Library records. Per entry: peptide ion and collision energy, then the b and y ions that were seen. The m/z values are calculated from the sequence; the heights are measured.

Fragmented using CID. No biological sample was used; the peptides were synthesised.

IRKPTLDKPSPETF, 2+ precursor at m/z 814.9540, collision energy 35
- (267.134 2) <y2>
- (270.192 5) <b2>
- (396.177 1) <y3>
- (398.287 9) <b3>
- (403.208 1) <y7++>
- (476.801 2) <b8++>
- (493.229 31) <y4>
- (495.340 1) <b4>
- (517.264 1) <y9++>
- (525.327 4) <b9++>
- (568.843 4) <b10++>
- (580.261 7) <y5>
- (596.388 2) <b5>
- (617.369 3) <b11++>
- (677.314 37) <y6>
- (680.361 2) <y12++>
- (681.891 30) <b12++>
- (709.472 14) <b6>
- (732.414 43) <b13++>
- (758.412 4) <y13++>
- (805.409 57) <y7>
- (824.499 100) <b7>
- (920.436 9) <y8>
- (952.594 83) <b8>
- (1033.520 3) <y9>
- (1049.647 5) <b9>
- (1134.568 1) <y10>
- (1136.679 16) <b10>
- (1231.620 13) <y11>
- (1233.731 1) <b11>
- (1359.715 10) <y12>
- (1362.774 1) <b12>

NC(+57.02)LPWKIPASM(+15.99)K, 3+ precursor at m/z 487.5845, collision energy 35
- (147.113 1) <y1>
- (147.578 1) <y2++>
- (191.094 1) <y3++>
- (275.081 79) <b2>
- (275.139 79) <y5++>
- (294.148 1) <y2>
- (331.681 5) <y6++>
- (381.180 4) <y3>
- (388.165 18) <b3>
- (395.728 2) <y7++>
- (400.200 16) <b6++>
- (452.217 10) <y4>
- (456.742 25) <b7++>
- (505.268 3) <b8++>
- (537.294 65) <y9++>
- (540.787 1) <b9++>
- (549.270 100) <y5>
- (584.303 2) <b10++>
- (593.836 66) <y10++>
- (657.820 2) <b11++>
- (662.354 4) <y6>
- (671.297 6) <b5>
- (673.852 10) <y11++>
- (790.449 1) <y7>
- (799.392 24) <b6>
- (912.476 17) <b7>
- (976.528 1) <y8>
- (1009.529 1) <b8>
- (1073.581 1) <y9>

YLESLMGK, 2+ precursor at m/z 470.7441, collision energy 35
- (147.113 2) <y1>
- (204.134 3) <y2>
- (268.149 1) <y5++>
- (277.155 27) <b2>
- (332.670 1) <y6++>
- (335.175 3) <y3>
- (389.212 1) <y7++>
- (406.197 5) <b3>
- (448.259 4) <y4>
- (493.229 1) <b4>
- (535.291 15) <y5>
- (606.313 1) <b5>
- (664.333 100) <y6>
- (737.354 2) <b6>
- (777.417 7) <y7>
- (794.375 1) <b7>

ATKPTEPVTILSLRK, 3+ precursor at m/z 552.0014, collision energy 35
- (173.092 1) <b2>
- (199.624 1) <b4++>
- (208.653 1) <y3++>
- (252.169 1) <y4++>
- (301.187 2) <b3>
- (303.214 1) <y2>
- (308.711 1) <y5++>
- (314.669 1) <b6++>
- (363.195 3) <b7++>
- (365.253 1) <y6++>
- (412.729 1) <b8++>
- (415.777 2) <y7++>
- (416.298 3) <y3>
- (463.253 3) <b9++>
- (499.287 1) <b5>
- (503.330 10) <y4>
- (513.837 6) <y9++>
- (519.795 6) <b10++>
- (576.337 1) <b11++>
- (578.358 2) <y10++>
- (616.414 9) <y5>
- (628.330 5) <b6>
- (628.882 5) <y11++>
- (677.409 100) <y12++>
- (725.383 1) <b7>
- (729.498 4) <y6>
- (741.456 7) <y13++>
- (754.446 4) <b14++>
- (791.980 1) <y14++>
- (824.451 3) <b8>
- (830.546 6) <y7>
- (925.499 2) <b9>
- (929.614 1) <y8>
- (1026.667 2) <y9>
- (1038.583 1) <b10>
- (1151.667 1) <b11>
- (1155.710 1) <y10>
- (1238.699 1) <b12>

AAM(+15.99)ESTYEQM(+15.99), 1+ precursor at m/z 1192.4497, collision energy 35
- (419.159 7) <b4>
- (423.154 3) <y3>
- (506.192 4) <b5>
- (586.218 26) <y4>
- (607.239 8) <b6>
- (687.265 20) <y5>
- (770.303 51) <b7>
- (774.297 19) <y6>
- (899.345 85) <b8>
- (903.340 11) <y7>
- (1027.404 100) <b9>
- (1050.375 27) <y8>
- (1121.413 3) <y9>

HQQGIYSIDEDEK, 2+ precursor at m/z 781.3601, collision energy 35
- (266.125 26) <b2>
- (276.155 27) <y2>
- (364.180 2) <b6++>
- (391.182 10) <y3>
- (394.183 7) <b3>
- (407.696 1) <b7++>
- (451.205 5) <b4>
- (464.238 1) <b8++>
- (499.719 1) <y8++>
- (520.225 51) <y4>
- (521.751 1) <b9++>
- (556.261 1) <y9++>
- (564.289 32) <b5>
- (584.772 2) <y10++>
- (586.273 1) <b10++>
- (635.252 44) <y5>
- (712.831 25) <y12++>
- (727.352 38) <b6>
- (748.336 20) <y6>
- (814.384 11) <b7>
- (835.368 59) <y7>
- (927.468 29) <b8>
- (998.431 100) <y8>
- (1042.495 70) <b9>
- (1111.515 10) <y9>
- (1168.537 84) <y10>
- (1171.538 21) <b10>
- (1286.565 96) <b11>
- (1296.595 82) <y11>
- (1415.607 33) <b12>
- (1424.654 11) <y12>

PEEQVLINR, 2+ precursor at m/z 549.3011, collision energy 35
- (175.119 4) <y1>
- (227.103 34) <b2>
- (258.169 3) <y4++>
- (289.162 29) <y2>
- (356.145 29) <b3>
- (371.732 1) <y6++>
- (402.246 50) <y3>
- (436.253 3) <y7++>
- (484.204 25) <b4>
- (515.330 100) <y4>
- (583.272 37) <b5>
- (614.398 39) <y5>
- (696.356 29) <b6>
- (742.457 39) <y6>
- (809.440 14) <b7>
- (871.500 93) <y7>
- (923.483 3) <b8>
- (1000.542 15) <y8>

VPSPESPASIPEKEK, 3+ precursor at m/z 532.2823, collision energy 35
- (197.128 4) <b2>
- (202.629 1) <y3++>
- (267.150 1) <y4++>
- (276.155 1) <y2>
- (284.160 3) <b3>
- (315.676 16) <y5++>
- (372.219 1) <y6++>
- (381.213 1) <b4>
- (404.250 2) <y3>
- (415.735 1) <y7++>
- (451.253 1) <y8++>
- (499.779 100) <y9++>
- (510.256 2) <b5>
- (543.295 4) <y10++>
- (597.288 2) <b6>
- (607.817 3) <y11++>
- (630.346 43) <y5>
- (656.343 44) <y12++>
- (660.346 1) <b13++>
- (694.341 1) <b7>
- (699.859 62) <y13++>
- (724.867 2) <b14++>
- (743.430 1) <y6>
- (748.386 14) <y14++>
- (765.378 3) <b8>
- (830.462 2) <y7>
- (852.410 8) <b9>
- (901.499 1) <y8>
- (965.494 5) <b10>
- (998.552 1) <y9>
- (1062.547 1) <b11>
- (1085.584 1) <y10>
- (1191.589 1) <b12>
- (1214.626 1) <y11>

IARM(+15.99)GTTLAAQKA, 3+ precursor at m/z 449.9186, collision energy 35
- (171.118 3) <b3++>
- (185.128 4) <b2>
- (209.126 1) <y4++>
- (218.150 4) <y2>
- (244.636 9) <b4++>
- (244.645 9) <y5++>
- (273.147 1) <b5++>
- (301.187 16) <y6++>
- (323.671 5) <b6++>
- (341.230 6) <b3>
- (346.208 7) <y3>
- (351.711 8) <y7++>
- (374.195 18) <b7++>
- (402.235 4) <y8++>
- (417.246 83) <y4>
- (430.737 52) <b8++>
- (430.745 52) <y9++>
- (466.255 17) <b9++>
- (488.265 100) <b4>
- (488.283 100) <y5>
- (501.774 6) <b10++>
- (504.263 1) <y10++>
- (545.286 3) <b5>
- (565.803 11) <b11++>
- (582.314 17) <y11++>
- (601.367 19) <y6>
- (617.832 11) <y12++>
- (629.850 15) <b12++>
- (646.334 6) <b6>
- (702.414 9) <y7>
- (747.382 22) <b7>
- (803.462 1) <y8>
- (860.466 3) <b8>
- (860.484 3) <y9>
- (931.503 1) <b9>
- (1002.540 1) <b10>
- (1130.599 1) <b11>

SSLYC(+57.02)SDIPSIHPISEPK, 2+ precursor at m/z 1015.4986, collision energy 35
- (373.208 3) <y3>
- (451.219 2) <b4>
- (460.240 2) <y4>
- (504.280 2) <y9++>
- (552.806 2) <y10++>
- (573.324 4) <y5>
- (609.348 5) <y11++>
- (611.249 6) <b5>
- (670.377 21) <y6>
- (698.281 2) <b6>
- (710.378 2) <y13++>
- (729.340 2) <b13++>
- (785.882 3) <b14++>
- (790.393 12) <y14++>
- (807.436 21) <y7>
- (813.308 12) <b7>
- (829.398 4) <b15++>
- (871.925 6) <y15++>
- (893.919 7) <b16++>
- (920.520 16) <y8>
- (926.392 26) <b8>
- (928.467 12) <y16++>
- (942.446 6) <b17++>
- (1023.445 2) <b9>
- (1104.605 100) <y10>
- (1110.477 18) <b10>
- (1217.689 16) <y11>
- (1223.561 6) <b11>
- (1332.716 8) <y12>
- (1360.620 17) <b12>
- (1419.748 9) <y13>
- (1457.673 2) <b13>
- (1570.757 6) <b14>
- (1579.778 5) <y14>
- (1657.789 2) <b15>
- (1786.832 8) <b16>
- (1855.926 1) <y16>
- (1883.884 1) <b17>